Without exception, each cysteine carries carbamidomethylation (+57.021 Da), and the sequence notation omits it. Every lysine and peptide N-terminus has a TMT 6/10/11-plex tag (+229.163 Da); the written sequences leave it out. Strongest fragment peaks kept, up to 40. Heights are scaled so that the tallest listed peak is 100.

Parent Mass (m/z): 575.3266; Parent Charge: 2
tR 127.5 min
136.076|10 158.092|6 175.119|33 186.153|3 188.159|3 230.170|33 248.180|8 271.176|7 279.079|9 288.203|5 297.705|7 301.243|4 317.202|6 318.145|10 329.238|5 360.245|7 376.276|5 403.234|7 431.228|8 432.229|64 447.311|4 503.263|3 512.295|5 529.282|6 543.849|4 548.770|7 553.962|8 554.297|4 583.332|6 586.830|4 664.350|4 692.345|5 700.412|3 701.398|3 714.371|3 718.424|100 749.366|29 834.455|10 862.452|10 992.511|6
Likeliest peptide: SDPYGIIR
Confidence: 0.99
Elemental formula: C49[13C]4H85N12[15N]O15
Calculated monoisotopic mass: 1148.6393 Da
Precursor mass error: -0.5 ppm
Intensity explained: 75%
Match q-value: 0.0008
Organism: Homo sapiens
Neutral mass: 1148.639 Da
Order not shown by the fragments: none
Fragment matches:
  136.076 Y immonium
  158.092 y1-17
  175.119 y1
  230.170 tag ion
  271.176 y2-17
  288.203 y2
  317.202 b1
  318.145 int(PYG)
  431.228 int(PYGI)
  432.229 b2
  529.282 b3
  664.350 a4
  692.345 b4
  701.398 y6-17
  718.424 y6
  749.366 b5
  834.455 a6
  862.452 b6

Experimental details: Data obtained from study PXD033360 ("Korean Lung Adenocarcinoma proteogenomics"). Sample species: Homo sapiens. Recorded for this sample: material: lung tissue; clinical group: never-smoker lung adenocarcinoma without EGFR or ALK alteration; extract: tryptic peptides, high-pH reversed-phase fraction, global proteome; fraction: 14. Enzyme: trypsin. Instrument: Q Exactive; fragmentation: HCD.